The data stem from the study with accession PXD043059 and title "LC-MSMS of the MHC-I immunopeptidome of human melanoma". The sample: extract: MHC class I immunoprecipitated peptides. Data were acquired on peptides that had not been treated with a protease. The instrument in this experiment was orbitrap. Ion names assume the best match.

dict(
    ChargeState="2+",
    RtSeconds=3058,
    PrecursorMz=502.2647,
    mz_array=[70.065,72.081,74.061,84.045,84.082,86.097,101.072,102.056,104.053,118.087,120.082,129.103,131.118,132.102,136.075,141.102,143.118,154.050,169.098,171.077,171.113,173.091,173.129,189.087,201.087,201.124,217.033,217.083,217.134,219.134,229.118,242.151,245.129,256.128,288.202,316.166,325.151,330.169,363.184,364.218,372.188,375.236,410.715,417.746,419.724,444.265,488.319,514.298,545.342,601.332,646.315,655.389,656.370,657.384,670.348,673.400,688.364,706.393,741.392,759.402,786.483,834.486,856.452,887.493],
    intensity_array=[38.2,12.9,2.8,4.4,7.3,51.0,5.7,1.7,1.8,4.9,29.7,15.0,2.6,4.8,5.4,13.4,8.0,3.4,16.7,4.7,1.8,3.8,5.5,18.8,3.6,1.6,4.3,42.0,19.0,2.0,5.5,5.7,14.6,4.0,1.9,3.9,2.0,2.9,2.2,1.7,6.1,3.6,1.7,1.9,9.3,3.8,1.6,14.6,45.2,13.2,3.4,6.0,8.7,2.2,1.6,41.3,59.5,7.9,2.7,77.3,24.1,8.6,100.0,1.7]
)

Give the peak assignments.
y1: 132.102
y2: 288.202
y4: 514.298
y5: 601.332
y6: 688.364
y7: 759.402
y8: 856.452
b2: 245.129
b3: 316.166
y6-H2O: 670.348
y7-H2O: 741.392
y8-H2O++: 419.724
a2: 217.134
internal PA-CO: 141.102
internal PA: 169.098
internal PAS: 256.128
immonium P: 70.065
immonium E-H2O: 84.045
immonium L/I: 86.097
immonium E: 102.056
immonium F: 120.082

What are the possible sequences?
#1 FPASSPERL, 99%

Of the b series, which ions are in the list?
b2 and b3.

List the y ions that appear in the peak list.
y1, y2, y4, y5, y6, y7 and y8.

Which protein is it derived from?
Protein unc-13 homolog A (UNC13A, Q9UPW8), residues 955 to 963.